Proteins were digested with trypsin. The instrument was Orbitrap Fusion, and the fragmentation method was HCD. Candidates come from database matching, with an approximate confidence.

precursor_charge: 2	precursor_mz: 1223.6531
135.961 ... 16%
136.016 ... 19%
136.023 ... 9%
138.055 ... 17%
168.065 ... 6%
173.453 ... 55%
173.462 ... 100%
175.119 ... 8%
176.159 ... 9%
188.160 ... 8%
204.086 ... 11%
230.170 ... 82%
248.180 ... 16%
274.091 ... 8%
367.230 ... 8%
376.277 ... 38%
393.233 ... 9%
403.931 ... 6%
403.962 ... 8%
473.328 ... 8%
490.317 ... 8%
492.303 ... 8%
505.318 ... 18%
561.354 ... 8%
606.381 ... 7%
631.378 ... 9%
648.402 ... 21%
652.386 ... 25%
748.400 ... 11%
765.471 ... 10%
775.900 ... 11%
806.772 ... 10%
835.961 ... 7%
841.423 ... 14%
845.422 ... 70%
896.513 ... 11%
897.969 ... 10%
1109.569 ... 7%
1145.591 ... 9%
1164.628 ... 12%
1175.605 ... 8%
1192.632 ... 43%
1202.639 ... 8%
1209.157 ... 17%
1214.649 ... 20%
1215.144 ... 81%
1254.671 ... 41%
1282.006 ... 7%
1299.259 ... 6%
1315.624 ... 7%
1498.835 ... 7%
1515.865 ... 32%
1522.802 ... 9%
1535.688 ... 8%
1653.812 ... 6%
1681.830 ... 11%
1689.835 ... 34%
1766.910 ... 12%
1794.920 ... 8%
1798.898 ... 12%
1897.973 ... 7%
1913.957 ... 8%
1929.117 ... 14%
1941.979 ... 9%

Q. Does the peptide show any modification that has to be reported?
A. Yes, it has a TMT 6/10/11-plex tag on the N-terminus and a TMT 6/10/11-plex tag on K17.

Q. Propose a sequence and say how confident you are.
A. (tmt)-YVRPGGGFEPNFMLFEK(tmt)
P(correct): 0.99
Not ruled out: none

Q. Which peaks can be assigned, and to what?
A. y1 +K(tmt) (376.28) | y2 +E (505.32) | y3 +F (652.39) | y4 +L (765.47) | y5 +M (896.51) | y8 +PNF (1254.67) | y14 (1798.90) | b1 +(tmt)-Y (393.23) | b2 +V (492.30) | b3 +R (648.40) | b9 (1192.63) | b12++ +PNF (775.90) | b13 +M (1681.83) | b13++ (841.42) | b14 +L (1794.92) | b14++ (897.97) | b15 +F (1941.98) | b3-NH3 (631.38) | b9-NH3 (1175.61) | precursor-H2O++ (1214.65) | precursor-NH3++ (1215.14) | tag ion (230.17)

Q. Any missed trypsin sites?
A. There are none.